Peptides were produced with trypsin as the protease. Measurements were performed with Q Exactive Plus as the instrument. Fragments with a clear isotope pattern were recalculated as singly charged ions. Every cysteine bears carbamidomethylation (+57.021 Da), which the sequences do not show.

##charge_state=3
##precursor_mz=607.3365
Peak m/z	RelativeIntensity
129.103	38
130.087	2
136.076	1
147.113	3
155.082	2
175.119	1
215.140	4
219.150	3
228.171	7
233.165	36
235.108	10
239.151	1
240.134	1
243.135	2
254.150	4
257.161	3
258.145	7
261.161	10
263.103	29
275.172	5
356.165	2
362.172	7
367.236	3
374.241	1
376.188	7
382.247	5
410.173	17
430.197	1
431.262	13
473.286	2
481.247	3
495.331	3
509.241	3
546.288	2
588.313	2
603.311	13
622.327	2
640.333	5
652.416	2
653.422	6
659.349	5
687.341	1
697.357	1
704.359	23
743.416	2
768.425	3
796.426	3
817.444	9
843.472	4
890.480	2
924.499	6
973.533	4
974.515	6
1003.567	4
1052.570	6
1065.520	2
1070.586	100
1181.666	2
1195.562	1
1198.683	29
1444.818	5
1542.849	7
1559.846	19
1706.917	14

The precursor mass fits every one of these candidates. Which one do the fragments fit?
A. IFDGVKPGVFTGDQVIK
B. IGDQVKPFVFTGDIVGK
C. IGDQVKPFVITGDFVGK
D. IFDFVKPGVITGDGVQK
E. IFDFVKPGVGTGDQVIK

The answer is D. The number of matched b and y ions is 7 for A, 3 for B, 4 for C, 18 for D and 13 for E.

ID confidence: near certain
Fragment ions:
y1-H2O: 129.103
y1-NH3: 130.087
y1: 147.113
int(PG): 155.082
int(IT): 215.140
int(VK): 228.171
a2: 233.165
int(FD-CO): 235.108
int(PGV): 254.150
y2-H2O: 257.161
y2-NH3: 258.145
b2: 261.161
int(FD): 263.103
y2: 275.172
int(DFV): 362.172
int(PGVI): 367.236
y3: 374.241
b3: 376.188
int(VKPG): 382.247
int(FDF): 410.173
y4: 431.262
int(FDFV): 509.241
y5: 546.288
y6: 603.311
b5: 622.327
y7: 704.359
y8: 817.444
y10: 973.533
b9: 1003.567
y11-H2O: 1052.570
y11: 1070.586
y12-NH3: 1181.666
y12: 1198.683
y14: 1444.818
y15: 1559.846
y16: 1706.917